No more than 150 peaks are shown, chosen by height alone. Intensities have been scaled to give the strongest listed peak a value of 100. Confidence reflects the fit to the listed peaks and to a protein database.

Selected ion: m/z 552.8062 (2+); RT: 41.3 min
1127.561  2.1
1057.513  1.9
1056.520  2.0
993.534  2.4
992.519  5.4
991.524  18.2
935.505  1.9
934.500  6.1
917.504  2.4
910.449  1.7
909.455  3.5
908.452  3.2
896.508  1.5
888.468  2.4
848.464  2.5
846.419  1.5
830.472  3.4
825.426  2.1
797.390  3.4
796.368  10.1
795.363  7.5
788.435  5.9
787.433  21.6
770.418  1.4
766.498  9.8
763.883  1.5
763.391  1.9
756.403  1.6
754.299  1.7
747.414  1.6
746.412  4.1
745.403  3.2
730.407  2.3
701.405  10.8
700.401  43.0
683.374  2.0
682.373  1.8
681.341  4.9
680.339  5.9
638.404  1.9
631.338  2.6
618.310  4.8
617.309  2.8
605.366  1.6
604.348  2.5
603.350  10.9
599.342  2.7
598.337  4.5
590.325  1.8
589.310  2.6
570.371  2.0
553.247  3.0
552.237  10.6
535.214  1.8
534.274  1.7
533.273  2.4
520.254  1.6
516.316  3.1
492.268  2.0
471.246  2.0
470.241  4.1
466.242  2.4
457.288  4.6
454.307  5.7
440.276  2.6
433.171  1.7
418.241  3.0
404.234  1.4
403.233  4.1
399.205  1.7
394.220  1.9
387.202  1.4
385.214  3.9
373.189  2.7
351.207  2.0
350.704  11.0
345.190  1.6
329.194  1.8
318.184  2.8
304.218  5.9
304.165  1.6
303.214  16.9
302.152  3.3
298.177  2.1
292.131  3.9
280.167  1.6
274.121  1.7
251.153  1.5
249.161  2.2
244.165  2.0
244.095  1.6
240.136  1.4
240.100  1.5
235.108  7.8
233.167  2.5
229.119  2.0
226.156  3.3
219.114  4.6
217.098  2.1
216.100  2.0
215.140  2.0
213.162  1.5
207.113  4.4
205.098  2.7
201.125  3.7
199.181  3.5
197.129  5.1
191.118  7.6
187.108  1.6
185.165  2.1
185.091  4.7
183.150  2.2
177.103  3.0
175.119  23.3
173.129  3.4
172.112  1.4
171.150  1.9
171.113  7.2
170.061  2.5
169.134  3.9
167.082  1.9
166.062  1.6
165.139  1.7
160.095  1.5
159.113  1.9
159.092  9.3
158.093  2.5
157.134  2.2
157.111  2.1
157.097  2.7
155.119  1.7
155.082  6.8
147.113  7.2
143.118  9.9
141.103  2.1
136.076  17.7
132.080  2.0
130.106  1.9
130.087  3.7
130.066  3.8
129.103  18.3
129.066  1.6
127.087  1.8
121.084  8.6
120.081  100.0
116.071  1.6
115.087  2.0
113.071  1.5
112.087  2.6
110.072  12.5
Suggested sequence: LGFSPSIVER
Assignment confidence: high, 99%
Also possible: none close
Modifications: none; Precursor mass error: +0.3 ppm; Explained intensity: 49%; Backbone bonds with an ion: 9 of 9; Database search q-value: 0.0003; Residues the ladder does not order: none
Identified fragments: immonium R-NH3 (112.087), immonium F (120.081), immonium F isotope (121.084), a2 (143.118), SP-CO internal (157.097), y1-H2O (157.111), y1-NH3 (158.093), SP-H2O internal (167.082), b2 (171.113), SI-CO internal (173.129), y1 (175.119), GF-CO internal (177.103), SP internal (185.091), IV-CO internal (185.165), SI internal (201.125), GF internal (205.098), FS-CO internal (207.113), IV internal (213.162), FS-H2O internal (217.098), VE internal (229.119), FS internal (235.108), GFS-H2O internal (274.121), PSI-H2O internal (280.167), GFS internal (292.131), PSI internal (298.177), y2 (304.165), b3 (318.184), y6 2+ (350.704), y6 2+ isotope (351.207), b4-H2O (387.202), y7 2+ (394.220), y3 (403.233), y3 isotope (404.234), y4 (516.316), y5 (603.350), y5 isotope (604.348), y6-NH3 (683.374), y6 (700.401), y6 isotope (701.405), y7 (787.433), y7 isotope (788.435), y8 (934.500), y8 isotope (935.505), y9 (991.524)
Likely also present: KPPGFAFIDFDDKR (3+), giving b2 (226.156), y2 (303.214), y3 (418.241), y4 (533.273), b6 (598.337), y5 (680.339), b7 (745.403), y6 (795.363), y7 (908.452)

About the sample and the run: Derived from Triticum aestivum. Sample details: material: protoplasts; genotype: transient expression of TaSGT1-GFP; treatment: bait TaSGT1-GFP; time: 16 h after transfection; extract: immunoprecipitation eluate. The peptides come from proteins digested with trypsin. Precursor fragmentation: HCD.